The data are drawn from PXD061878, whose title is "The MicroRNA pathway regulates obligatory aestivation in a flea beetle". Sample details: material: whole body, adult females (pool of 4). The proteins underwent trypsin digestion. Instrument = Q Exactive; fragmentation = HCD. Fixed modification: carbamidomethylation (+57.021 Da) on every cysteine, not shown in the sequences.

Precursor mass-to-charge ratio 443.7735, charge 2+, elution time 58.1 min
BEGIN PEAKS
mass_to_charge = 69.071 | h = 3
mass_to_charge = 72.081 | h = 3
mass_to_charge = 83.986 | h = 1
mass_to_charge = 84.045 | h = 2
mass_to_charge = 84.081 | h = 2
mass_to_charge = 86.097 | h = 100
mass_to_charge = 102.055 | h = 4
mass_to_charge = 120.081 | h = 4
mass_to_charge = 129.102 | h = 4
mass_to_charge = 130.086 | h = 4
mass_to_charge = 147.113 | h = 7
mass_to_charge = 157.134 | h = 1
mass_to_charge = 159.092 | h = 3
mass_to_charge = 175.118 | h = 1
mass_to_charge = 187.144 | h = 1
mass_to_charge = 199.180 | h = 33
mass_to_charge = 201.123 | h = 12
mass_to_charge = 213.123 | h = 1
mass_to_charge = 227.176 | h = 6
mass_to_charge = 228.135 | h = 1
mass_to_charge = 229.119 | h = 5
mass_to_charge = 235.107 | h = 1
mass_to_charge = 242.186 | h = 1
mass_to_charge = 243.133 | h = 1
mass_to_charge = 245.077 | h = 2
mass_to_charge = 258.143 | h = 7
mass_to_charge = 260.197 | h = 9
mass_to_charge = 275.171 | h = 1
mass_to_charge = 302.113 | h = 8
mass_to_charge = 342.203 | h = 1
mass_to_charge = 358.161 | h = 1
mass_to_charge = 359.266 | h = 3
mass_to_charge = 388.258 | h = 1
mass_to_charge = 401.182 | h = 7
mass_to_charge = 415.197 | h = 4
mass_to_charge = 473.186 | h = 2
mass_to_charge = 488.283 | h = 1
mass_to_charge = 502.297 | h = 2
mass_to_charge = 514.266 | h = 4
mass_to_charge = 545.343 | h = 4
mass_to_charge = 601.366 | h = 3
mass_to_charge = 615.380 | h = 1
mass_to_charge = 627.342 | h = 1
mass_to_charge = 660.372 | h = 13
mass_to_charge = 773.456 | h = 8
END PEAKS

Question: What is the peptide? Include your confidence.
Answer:
1. ILDWVLK, 99%

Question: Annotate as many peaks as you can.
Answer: imm. L/I 86.097, a2 199.180, y5 660.372, y2 260.197, internal DW 302.113, y6 773.456, internal DWV 401.182, y1 147.113, b2 227.176, internal LDW 415.197, y1-H2O 129.102, internal LDWV 514.266, y1-NH3 130.086, y4 545.343, y3 359.266, imm. V 72.081, imm. W 159.092, imm. K-NH3 84.081, y2-H2O 242.186, b3 342.203
Likely interfering peptide: DIEDLELNLQK (3+, m/z 443.90): b2 229.119, y2 275.171, b3 358.161, y3 388.258, b4 473.186, y4 502.297, y5 615.380